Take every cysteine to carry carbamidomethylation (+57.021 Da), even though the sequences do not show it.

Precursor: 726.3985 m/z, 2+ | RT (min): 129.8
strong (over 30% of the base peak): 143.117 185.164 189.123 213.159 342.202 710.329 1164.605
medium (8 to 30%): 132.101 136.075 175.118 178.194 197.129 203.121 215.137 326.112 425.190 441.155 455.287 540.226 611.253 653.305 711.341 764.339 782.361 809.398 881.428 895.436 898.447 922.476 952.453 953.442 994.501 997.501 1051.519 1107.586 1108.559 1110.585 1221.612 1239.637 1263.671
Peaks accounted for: [(132.101, "y1"), (189.123, "y2"), (898.447, "y9"), (997.501, "y10"), (1110.585, "y11"), (1239.637, "y12"), (213.159, "b2"), (342.202, "b3"), (455.287, "b4"), (994.501, "b9"), (1107.586, "b10"), (1164.605, "b11"), (1263.671, "b12"), (1221.612, "y12-H2O"), (185.164, "a2"), (441.155, "int(GMHD)")]
Call: LVEIVGMHDLGVGI
Chance of being right: 99%
Modified residues: none; Calculated mass: 1450.7854 Da; Matched intensity: 59%; Backbone bonds with an ion: 9 of 13; Protein: Very long-chain specific acyl-CoA dehydrogenase, mitochondrial (ACADVL, P49748); Residues: 163-176

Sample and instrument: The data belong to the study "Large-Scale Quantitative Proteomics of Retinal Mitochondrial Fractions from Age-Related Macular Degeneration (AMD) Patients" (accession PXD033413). Source organism: Homo sapiens. Experimental condition: material: retinal pigment epithelium, organelle-enriched fraction; clinical group: early AMD (Minnesota Grading System stage 2). Peptides were generated by digestion with trypsin. Which instrument? Orbitrap Fusion Lumos.